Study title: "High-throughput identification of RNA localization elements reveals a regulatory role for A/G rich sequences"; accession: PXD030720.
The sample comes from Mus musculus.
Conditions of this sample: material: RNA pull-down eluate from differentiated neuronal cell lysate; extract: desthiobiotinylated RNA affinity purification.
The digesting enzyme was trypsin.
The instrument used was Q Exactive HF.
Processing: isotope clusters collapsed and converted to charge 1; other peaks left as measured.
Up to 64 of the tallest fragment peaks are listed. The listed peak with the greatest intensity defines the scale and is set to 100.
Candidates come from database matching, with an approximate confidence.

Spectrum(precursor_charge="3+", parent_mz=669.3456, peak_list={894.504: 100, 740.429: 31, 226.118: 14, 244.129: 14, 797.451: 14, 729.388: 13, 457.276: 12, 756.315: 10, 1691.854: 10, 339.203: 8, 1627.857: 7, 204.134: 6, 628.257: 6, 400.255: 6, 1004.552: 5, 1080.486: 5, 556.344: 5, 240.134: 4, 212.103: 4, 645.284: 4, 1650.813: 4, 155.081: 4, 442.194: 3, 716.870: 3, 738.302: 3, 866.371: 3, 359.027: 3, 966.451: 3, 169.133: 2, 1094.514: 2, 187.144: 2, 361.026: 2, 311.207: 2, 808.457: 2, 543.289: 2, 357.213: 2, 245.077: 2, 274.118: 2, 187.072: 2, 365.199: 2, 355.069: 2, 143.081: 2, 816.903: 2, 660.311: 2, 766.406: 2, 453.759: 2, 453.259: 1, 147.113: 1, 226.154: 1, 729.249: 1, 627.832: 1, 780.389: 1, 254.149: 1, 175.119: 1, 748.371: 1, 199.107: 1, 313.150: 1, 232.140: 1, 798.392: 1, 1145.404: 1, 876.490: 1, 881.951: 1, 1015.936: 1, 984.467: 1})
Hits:
1. AATLPNTEGEQPGPSVGPVGK (99%)
Error: +1.7 ppm
Explained intensity: 70%
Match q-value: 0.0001
From protein: Nitric oxide synthase-interacting protein (Nosip, Q9D6T0)
Position in protein: 133-153
Protein's organism: Mus musculus
Fragment matches: y(1) 147.113, y(2) 204.134, y(4) 400.255, y(5) 457.276, y(6) 556.344, y(8) 740.429, y(9) 797.451, y(10) 894.504, y(18)(2+) 881.951, b(2) 143.081, b(3) 244.129, b(4) 357.213, b(8) 798.392, b(10) 984.467, y(10)-H2O 876.490, y(11)-H2O 1004.552, y(17)-NH3(2+) 816.903, b(3)-H2O 226.118, b(4)-H2O 339.203, b(8)-H2O 780.389, b(10)-H2O 966.451, b(11)-H2O 1094.514, int. PG 155.081, int. EG 187.072, int. PN 212.103, int. VGP 254.149, int. PNT 313.150, int. PNTE 442.194, int. PNTEGE 628.257